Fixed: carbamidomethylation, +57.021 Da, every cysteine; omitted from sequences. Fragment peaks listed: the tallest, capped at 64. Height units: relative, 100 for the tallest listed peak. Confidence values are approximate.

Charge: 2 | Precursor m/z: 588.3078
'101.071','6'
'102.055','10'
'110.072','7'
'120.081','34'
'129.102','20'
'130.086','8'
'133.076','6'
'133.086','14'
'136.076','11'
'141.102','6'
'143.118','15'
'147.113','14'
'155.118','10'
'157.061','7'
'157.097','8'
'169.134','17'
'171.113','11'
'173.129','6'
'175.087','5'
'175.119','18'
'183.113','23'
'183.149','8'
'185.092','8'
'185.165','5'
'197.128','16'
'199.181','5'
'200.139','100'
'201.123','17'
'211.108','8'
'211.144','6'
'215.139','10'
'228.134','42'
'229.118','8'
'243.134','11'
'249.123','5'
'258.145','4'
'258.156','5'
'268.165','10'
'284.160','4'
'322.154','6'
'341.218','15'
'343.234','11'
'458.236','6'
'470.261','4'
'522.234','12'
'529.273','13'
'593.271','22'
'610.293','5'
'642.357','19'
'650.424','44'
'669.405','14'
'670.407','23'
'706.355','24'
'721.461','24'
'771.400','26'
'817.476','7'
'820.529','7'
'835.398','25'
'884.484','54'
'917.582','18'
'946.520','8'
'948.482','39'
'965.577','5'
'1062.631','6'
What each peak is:
- y1, 175.119
- y2, 322.154
- y4, 522.234
- y5, 593.271
- y6, 706.355
- y7, 835.398
- y8, 948.482
- b2, 228.134
- b3, 341.218
- b4, 470.261
- y2-CH4SO, 258.156
- y4-CH4SO, 458.236
- y5-CH4SO, 529.273
- y6-CH4SO, 642.357
- y7-CH4SO, 771.400
- y8-CH4SO, 884.484
- b2-NH3, 211.108
- a2, 200.139
- imm E, 102.055
Top hit: NILELAAEM(ox)R [0.99]
Formula: C49H86N14O17S
Matched intensity: 47%
Cleavages seen: 7 of 9
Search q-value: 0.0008
Observed mass: 1174.601 Da

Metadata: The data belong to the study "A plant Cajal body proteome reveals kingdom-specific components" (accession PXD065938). The material is from Nicotiana benthamiana. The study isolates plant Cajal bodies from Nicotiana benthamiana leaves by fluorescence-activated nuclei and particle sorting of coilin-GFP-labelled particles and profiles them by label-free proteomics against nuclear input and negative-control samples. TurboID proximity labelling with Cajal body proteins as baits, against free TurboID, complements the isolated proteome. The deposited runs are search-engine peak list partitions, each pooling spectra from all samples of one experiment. Experimental condition: material: leaf; extract: streptavidin-enriched biotinylated proteins; treatment: biotin labelling; method: Q Exactive HF, top7; pooled peak list. Digest: trypsin. Note that fragments of known charge are reported as if singly charged.